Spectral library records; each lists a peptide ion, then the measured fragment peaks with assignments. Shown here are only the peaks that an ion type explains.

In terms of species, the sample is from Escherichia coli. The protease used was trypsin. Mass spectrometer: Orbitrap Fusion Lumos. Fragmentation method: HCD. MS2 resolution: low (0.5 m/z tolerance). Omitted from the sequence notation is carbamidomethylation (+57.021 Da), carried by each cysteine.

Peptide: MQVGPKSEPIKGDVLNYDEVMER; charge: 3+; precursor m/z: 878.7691
[
136.10(100) immonium Y
175.14(43) y1
243.18(21) b2-NH3
260.14(91) b2
304.21(27) y2
663.39(43) y5
684.63(23) b13^2+
720.22(25) y12^2+
728.34(21) b7
778.38(30) y6
781.67(20) b15-H2O^2+
784.70(30) y13^2+
857.53(31) b8
941.47(42) y7
942.47(20) y7 M+1
1055.54(64) y8
1056.48(38) y8 M+1
1067.62(35) b10
1168.62(55) y9
1169.62(29) y9 M+1
1267.70(20) y10
1439.75(31) y12
1440.75(20) y12 M+1
]
P(correct): 99%

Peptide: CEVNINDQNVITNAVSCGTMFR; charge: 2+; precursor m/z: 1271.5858
[
133.08(20) a1
175.20(30) y1
262.17(36) a2
290.17(100) b2
371.24(21) b3-H2O
389.18(72) b3
475.33(19) a4
503.25(49) b4
554.27(20) y4
588.34(21) a5
599.29(20) b5-NH3
611.34(30) y5
616.26(31) b5
771.36(27) y6
858.42(96) y7
859.48(25) y7 M+1
957.53(32) y8
1028.51(37) y9
1142.59(36) y10
1243.63(90) y11
1244.61(43) y11 M+1
1356.76(69) y12
1357.68(35) y12 M+1
1455.82(20) y13
]
P(correct): 90%

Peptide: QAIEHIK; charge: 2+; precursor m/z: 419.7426
[
110.23(35) immonium H
129.08(100) y1-H2O
147.13(90) y1
172.14(22) a2
182.12(45) b2-H2O
200.19(25) b2
260.21(49) y2
295.21(29) b3-H2O
397.25(50) y3
410.95(64) prec-H2O^2+
526.33(78) y4
639.42(47) y5
]
P(correct): 99%

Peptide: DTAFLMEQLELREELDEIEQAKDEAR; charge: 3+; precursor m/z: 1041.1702
[
120.13(39) immonium F
175.15(38) y1
189.19(17) a2
199.14(74) b2-H2O
217.19(30) b2
246.21(39) y2
270.18(100) b3-H2O
288.18(68) b3
375.24(46) y3
376.24(16) y3 M+1
407.24(17) a4
435.24(34) b4
490.25(18) y4
689.41(23) y6
817.50(19) y7
946.51(28) y8
972.78(30) y16^2+
1037.38(20) y17^2+
1157.90(25) y19^2+
1188.66(26) y10
1189.64(17) y10 M+1
1222.40(43) y20^2+
1287.98(60) y21^2+
1344.57(36) y22^2+
]
P(correct): 99%